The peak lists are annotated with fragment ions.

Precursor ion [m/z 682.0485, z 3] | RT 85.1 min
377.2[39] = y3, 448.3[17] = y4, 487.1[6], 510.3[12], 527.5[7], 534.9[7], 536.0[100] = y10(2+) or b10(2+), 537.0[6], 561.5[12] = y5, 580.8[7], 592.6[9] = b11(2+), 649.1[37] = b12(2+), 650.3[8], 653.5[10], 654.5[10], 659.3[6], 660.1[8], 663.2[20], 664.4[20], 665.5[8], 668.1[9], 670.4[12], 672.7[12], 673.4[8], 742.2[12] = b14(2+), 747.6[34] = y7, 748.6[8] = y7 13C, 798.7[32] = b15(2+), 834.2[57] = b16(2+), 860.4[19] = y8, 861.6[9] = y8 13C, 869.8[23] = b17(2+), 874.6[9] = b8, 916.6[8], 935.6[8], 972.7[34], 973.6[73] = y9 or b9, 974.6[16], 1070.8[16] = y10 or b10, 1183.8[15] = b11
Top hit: IVLQDFTGVPLLADLAAMR picked at isotope +1
How sure: 80%
Runners-up: VILQDFTGVPLLADLAAMR picked at isotope +1 (confidence 15%); IVLQ(deam)DFTGVPLLADLAAMR (confidence 5%)
Measured neutral mass: 2043.124 Da (M+1 peak)

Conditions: Experimental condition: organism: groundwater microbial community; material: filtered groundwater biomass; setting: high-CO2 cold-water geyser groundwater; extract: SDS protein extract, in-gel tryptic digest. Digested with trypsin. Fragmentation by CID; spectra measured on LTQ Orbitrap Elite. Expect fragment mass errors of up to 0.5 m/z.